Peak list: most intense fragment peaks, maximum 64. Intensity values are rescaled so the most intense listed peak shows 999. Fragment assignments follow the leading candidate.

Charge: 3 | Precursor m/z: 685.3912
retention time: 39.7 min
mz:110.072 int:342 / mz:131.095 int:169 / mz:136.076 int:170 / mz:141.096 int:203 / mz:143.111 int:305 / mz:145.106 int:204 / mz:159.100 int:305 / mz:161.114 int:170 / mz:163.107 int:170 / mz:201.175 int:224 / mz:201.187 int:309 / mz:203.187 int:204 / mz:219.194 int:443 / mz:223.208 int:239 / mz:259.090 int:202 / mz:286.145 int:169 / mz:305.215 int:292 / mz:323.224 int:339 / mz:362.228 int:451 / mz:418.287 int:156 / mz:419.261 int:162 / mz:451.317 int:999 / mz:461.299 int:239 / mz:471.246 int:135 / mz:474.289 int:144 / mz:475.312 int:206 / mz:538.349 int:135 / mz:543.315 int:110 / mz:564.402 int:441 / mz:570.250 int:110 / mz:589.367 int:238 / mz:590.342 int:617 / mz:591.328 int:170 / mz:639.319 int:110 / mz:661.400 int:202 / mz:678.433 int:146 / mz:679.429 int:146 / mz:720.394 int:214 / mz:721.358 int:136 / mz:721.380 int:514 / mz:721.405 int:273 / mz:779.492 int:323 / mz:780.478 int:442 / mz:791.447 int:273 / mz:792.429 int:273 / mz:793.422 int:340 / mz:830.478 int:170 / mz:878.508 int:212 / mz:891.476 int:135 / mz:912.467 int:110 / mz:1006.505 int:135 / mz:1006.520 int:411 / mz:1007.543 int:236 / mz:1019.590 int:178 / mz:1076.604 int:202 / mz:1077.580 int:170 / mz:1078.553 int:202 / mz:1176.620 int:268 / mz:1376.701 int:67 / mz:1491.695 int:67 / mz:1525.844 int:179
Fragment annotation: y1 = 451.317, y2 = 564.402, y3 = 678.433, y4 = 779.492, b1 = 362.228, b2 = 475.312, b3 = 590.342, b4 = 721.380, b5 = 792.429, b6 = 891.476, b7 = 1006.520, b9 = 1176.620
What it could be:
#1 (+304.21)-GIN(+0.98)MAVDAVVTNLK(+304.21) (99%)
Elemental formula: C76[13C]14H156N22[15N]2O27S
Theoretical neutral mass: 2053.1703 Da
Mass error: -9.0 ppm
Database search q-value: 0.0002
Residues the ladder does not order: A8-V9

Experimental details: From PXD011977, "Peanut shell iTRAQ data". Sample: Arachis hypogaea. Sample conditions: run type: fraction series; material: shell; extract: high-pH reversed-phase peptide fraction; itraq channels: mixed treatment conditions. The protein sample was treated with trypsin for digestion. Tandem mass spectra were obtained on TripleTOF 5600.